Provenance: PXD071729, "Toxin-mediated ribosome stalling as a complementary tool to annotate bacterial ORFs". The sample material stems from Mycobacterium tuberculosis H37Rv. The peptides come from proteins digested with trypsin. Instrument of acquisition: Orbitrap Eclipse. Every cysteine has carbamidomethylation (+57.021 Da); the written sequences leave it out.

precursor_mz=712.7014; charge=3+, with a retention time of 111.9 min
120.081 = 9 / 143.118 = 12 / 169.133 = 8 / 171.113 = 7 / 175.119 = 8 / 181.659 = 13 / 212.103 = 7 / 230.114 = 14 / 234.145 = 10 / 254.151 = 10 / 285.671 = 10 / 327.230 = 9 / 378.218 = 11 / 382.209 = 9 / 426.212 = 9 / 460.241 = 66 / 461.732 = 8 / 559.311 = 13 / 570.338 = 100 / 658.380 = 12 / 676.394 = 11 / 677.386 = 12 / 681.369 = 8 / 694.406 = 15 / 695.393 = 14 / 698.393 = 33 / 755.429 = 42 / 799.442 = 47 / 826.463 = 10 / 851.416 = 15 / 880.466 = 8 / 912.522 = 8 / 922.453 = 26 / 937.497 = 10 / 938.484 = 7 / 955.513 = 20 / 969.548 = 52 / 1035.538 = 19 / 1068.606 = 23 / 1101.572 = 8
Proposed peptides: {"APDIDPLEALMTNPVVPESK": "90%"}
Theoretical neutral mass: 2135.0820 Da
Error: +0.2 ppm
Share of listed intensity explained: 30%
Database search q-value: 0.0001
Protein match: Serine/threonine-protein kinase PknG (pknG, P9WI73)
Location: 84-103
Species: Mycobacterium tuberculosis
Residues the ladder does not order: A1-E8, M11-N13, P17-E18, S19-K20
Annotation: [(460.241, "y4"), (755.429, "y7"), (922.453, "b9"), (1035.538, "b10"), (851.416, "b8"), (559.311, "y5"), (658.380, "y6"), (378.218, "y7 2+"), (234.145, "y2"), (1101.572, "y10")]
Likely interfering peptide: GLTQIELAELVGLTQPAINR, charge 3, m/z 712.74; its peaks: b2 171.113, y1 175.119, y5 570.338, y6 698.393, y7 799.442, b8 826.463, b9 955.513, y9 969.548